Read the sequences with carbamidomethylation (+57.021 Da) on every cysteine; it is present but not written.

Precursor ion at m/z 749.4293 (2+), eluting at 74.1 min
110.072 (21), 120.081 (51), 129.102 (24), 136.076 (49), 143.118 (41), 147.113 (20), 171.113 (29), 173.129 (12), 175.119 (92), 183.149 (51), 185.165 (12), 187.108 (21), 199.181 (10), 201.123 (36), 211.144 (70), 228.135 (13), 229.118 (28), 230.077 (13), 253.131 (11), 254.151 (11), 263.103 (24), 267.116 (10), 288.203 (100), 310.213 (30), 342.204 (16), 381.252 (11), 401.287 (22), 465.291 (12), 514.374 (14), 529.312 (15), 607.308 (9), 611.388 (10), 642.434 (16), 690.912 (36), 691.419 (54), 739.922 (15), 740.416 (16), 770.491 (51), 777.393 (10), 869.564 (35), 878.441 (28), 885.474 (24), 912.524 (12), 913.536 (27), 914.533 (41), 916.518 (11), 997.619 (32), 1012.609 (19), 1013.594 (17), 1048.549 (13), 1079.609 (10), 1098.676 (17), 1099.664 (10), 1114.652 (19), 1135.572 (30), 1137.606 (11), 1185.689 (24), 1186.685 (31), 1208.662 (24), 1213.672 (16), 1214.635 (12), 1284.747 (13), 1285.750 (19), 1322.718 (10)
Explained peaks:
y(1)+ +R	175.119
y(2)+ +L	288.203
y(3)+ +L	401.287
y(4)+ +L	514.374
y(5)+ +Q	642.434
y(6)+ +Q	770.491
y(7)+ +V	869.564
y(8)+ +Q	997.619
y(9)+ +T	1098.676
b(2)+ +GL	171.113
a(2)+	143.118
p-H2O++	740.416
Best match: GLNDTQVQQLLLR (very high)
Elemental formula: C64H112N20O21
Calculated mass: 1496.8311 Da
Share of listed intensity explained: 29%
Bonds covered: 10 of 12
From protein: Brefeldin A-inhibited guanine nucleotide-exchange protein 3 (Arfgef3, Q3UGY8)
Location: 445-457
Organism: Mus musculus
Observed mass: 1496.844 Da
Order not shown by the fragments: G1-L2, N3-D4

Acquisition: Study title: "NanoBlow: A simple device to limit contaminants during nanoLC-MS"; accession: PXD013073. The sample analysed here came from Mus musculus. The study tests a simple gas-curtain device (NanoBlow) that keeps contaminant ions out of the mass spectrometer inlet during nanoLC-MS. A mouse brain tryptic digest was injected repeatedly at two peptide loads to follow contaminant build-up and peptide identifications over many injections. Enzyme used for proteolysis: trypsin. For these measurements the instrument was Q Exactive and fragmentation was done by HCD.